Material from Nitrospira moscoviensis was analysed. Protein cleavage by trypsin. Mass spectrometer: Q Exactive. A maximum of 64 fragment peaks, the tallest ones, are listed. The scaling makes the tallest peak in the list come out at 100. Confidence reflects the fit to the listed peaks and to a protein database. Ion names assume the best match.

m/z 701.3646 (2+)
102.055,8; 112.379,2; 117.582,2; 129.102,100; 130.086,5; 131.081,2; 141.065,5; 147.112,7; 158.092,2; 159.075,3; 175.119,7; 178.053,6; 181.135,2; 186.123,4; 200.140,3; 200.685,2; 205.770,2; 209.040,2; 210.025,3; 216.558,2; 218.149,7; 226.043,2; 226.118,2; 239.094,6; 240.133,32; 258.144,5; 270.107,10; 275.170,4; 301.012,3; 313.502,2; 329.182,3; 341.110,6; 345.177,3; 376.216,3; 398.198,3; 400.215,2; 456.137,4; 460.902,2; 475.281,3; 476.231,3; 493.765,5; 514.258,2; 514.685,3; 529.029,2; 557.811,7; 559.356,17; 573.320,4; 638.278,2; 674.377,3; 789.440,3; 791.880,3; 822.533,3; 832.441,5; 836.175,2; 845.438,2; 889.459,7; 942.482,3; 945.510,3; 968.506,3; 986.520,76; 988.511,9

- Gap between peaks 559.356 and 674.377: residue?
  The separation is 115.021, consistent with aspartate (D) at residue mass 115.027.

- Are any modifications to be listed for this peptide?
  No, none.

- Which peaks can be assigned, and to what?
  m/z 175.119: y1
m/z 559.356: y5
m/z 674.377: y6
m/z 832.441: y8
m/z 889.459: y9
m/z 986.520: y10
m/z 493.765: y10^2
m/z 557.811: y11^2
m/z 159.075: b2
m/z 158.092: y1-NH3
m/z 968.506: y10-H2O
m/z 141.065: b2-H2O
m/z 270.107: b3-H2O
m/z 398.198: b4-H2O
m/z 131.081: a2
m/z 345.177: internal SEK
m/z 102.055: Imm-E

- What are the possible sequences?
  ASEKPGGTDGLTLR
Confidence: firm, 99%

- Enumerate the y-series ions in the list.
  y1, y5, y6, y8, y9, y10 and y11.

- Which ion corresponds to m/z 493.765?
  The annotation at m/z 493.765 is y10^2, which stands for the last 10 residues (PGGTDGLTLR), charge 2+.